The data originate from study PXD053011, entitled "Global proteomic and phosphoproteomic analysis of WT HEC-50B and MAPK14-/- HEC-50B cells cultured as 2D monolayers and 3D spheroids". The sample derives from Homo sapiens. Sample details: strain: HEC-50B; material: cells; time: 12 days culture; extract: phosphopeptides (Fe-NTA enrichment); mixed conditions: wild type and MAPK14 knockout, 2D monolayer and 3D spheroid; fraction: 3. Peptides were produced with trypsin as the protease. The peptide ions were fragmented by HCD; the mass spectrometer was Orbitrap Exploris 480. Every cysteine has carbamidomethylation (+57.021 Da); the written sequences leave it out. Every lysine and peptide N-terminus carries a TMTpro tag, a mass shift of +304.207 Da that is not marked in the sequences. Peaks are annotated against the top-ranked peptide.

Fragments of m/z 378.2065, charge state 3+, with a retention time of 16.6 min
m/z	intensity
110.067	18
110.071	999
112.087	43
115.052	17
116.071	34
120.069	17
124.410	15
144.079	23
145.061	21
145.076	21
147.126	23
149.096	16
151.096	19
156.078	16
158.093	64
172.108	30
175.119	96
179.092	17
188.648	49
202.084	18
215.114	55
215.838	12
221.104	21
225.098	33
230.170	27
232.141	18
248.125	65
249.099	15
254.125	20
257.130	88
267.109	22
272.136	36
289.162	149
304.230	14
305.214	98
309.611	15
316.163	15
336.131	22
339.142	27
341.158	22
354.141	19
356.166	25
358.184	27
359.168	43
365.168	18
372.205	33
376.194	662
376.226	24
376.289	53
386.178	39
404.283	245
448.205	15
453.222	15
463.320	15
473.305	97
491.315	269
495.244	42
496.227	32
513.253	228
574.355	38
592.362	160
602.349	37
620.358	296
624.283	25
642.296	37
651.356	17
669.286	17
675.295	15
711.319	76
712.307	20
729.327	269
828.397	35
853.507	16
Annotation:
175.119,y1
232.141,y2
289.162,y3
376.194,y4
513.253,y5
257.130,y5 2+
642.296,y6
729.327,y7
365.168,y7 2+
404.283,b1
491.315,b2
620.358,b3
158.093,y1-NH3
215.114,y2-NH3
272.136,y3-NH3
358.184,y4-H2O
359.168,y4-NH3
495.244,y5-H2O
496.227,y5-NH3
248.125,y5-H2O 2+
624.283,y6-H2O
711.319,y7-H2O
712.307,y7-NH3
356.166,y7-H2O 2+
473.305,b2-H2O
602.349,b3-H2O
376.289,a1
463.320,a2
592.362,a3
372.205,precursor-H2O 3+
145.061,internal-SG
202.084,internal-SGG
225.098,internal-HS
249.099,internal-EH-H2O
267.109,internal-EH
336.131,internal-SEH-H2O
339.142,internal-HSGG
354.141,internal-SEH
110.071,immonium H
112.087,immonium R-NH3
305.214,intact tag
Hits:
- VSEHSGGR, probability 99%
Molecular formula: C40[13C]7H78N14[15N]2O16; Mass error: +1.7 ppm; Cleavages seen: 7 of 7; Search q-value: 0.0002; Species: Homo sapiens